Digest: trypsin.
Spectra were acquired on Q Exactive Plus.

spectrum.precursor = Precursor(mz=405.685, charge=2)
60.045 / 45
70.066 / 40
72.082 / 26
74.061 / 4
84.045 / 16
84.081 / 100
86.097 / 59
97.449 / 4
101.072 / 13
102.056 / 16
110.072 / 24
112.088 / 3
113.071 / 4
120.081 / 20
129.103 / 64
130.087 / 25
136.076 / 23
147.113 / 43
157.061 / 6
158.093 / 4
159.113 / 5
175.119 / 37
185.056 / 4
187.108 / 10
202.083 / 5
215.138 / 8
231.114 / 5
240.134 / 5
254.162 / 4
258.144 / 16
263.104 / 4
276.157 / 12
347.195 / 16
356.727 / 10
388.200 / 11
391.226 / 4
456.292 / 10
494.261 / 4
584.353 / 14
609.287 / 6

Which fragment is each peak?
- y1 +K, 147.113
- y2 +E, 276.157
- y3 +A, 347.195
- y4 +F, 494.261
- y5 +D, 609.287
- b2 +SN, 202.083
- y1-H2O, 129.103
- y1-NH3, 130.087
- y2-H2O, 258.144
- b2-NH3, 185.056
- a1, 60.045
- imm. E-H2O, 84.045
- imm. K-NH3, 84.081
- imm. E, 102.056
- imm. F, 120.081

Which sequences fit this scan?
SNDFAEK, very high

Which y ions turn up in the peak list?
y1, y2, y3, y4 and y5.

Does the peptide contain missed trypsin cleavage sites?
There are none.

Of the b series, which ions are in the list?
b2.